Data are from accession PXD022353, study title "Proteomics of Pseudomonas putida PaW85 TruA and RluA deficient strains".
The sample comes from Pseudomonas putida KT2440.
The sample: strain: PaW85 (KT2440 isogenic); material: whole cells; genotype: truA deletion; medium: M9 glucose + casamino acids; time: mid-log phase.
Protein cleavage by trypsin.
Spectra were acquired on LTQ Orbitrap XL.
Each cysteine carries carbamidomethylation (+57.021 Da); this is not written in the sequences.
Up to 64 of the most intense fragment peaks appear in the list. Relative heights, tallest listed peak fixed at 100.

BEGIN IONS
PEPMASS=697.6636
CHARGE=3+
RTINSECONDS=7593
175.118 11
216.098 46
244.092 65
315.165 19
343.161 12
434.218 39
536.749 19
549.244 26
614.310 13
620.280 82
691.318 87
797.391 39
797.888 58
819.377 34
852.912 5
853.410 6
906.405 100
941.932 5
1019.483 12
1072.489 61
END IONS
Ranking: {"VNGETISQNELSQAADMQR": "firm"}
PTMs: none
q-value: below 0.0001
Protein match: Periplasmic chaperone PpiD (E6B08_09635, A0A4D6X770)
Location: 46-64
Species: Pseudomonas putida
Measured neutral mass: 2089.969 Da
Order not fixed by the main ion series: V1-I6, S7-E10, M17-Q18
Matched peaks:
175.118 y1
216.098 int(SQ)
244.092 int(NE)
434.218 y3
549.244 y4
614.310 b6
620.280 y5
691.318 y6
819.377 y7
906.405 y8
1019.483 y9
1072.489 b10